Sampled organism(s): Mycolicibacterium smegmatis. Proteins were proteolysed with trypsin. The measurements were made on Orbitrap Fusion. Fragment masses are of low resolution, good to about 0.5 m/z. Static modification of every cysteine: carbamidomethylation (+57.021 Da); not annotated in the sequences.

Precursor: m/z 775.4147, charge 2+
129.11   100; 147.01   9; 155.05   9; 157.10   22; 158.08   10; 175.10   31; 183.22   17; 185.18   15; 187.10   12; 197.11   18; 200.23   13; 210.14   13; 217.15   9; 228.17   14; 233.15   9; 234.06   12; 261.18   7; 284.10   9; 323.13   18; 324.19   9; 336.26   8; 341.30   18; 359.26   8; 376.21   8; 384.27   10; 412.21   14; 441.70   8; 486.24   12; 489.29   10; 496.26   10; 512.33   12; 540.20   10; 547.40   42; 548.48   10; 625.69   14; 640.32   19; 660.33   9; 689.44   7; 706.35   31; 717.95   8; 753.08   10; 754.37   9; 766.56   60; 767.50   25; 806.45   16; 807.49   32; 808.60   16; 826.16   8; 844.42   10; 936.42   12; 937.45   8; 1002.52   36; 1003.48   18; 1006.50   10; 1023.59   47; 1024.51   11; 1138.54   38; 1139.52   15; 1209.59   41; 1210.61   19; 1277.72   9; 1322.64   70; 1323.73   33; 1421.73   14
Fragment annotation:
| m/z | ion |
|---|---|
| 175.10 | y1 |
| 496.26 | y4 |
| 706.35 | y6 |
| 807.49 | y7 |
| 936.42 | y8 |
| 1023.59 | y9 |
| 512.33 | y9++ |
| 1138.54 | y10 |
| 1209.59 | y11 |
| 1322.64 | y12 |
| 1421.73 | y13 |
| 228.17 | b2 |
| 341.30 | b3 |
| 412.21 | b4 |
| 844.42 | b8 |
| 157.10 | y1-H2O |
| 689.44 | y6-NH3 |
| 1006.50 | y9-NH3 |
| 210.14 | b2-H2O |
| 200.23 | a2 |
| 384.27 | a4 |
| 766.56 | precursor-H2O++ |
| 808.60 | y7 iso1 |
| 937.45 | y8 iso1 |
| 1024.51 | y9 iso1 |
| 1139.52 | y10 iso1 |
| 1210.61 | y11 iso1 |
| 1323.73 | y12 iso1 |
Likeliest peptide: KVLADSETPLSAYR
Assignment confidence: firm
Also possible: none found
Formula: C68H112N18O23; Share of listed intensity explained: 53%; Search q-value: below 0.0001; Protein: Anthranilate synthase component 1 (trpE, A0QX93); Location: 47-60; Measured neutral mass: 1548.815 Da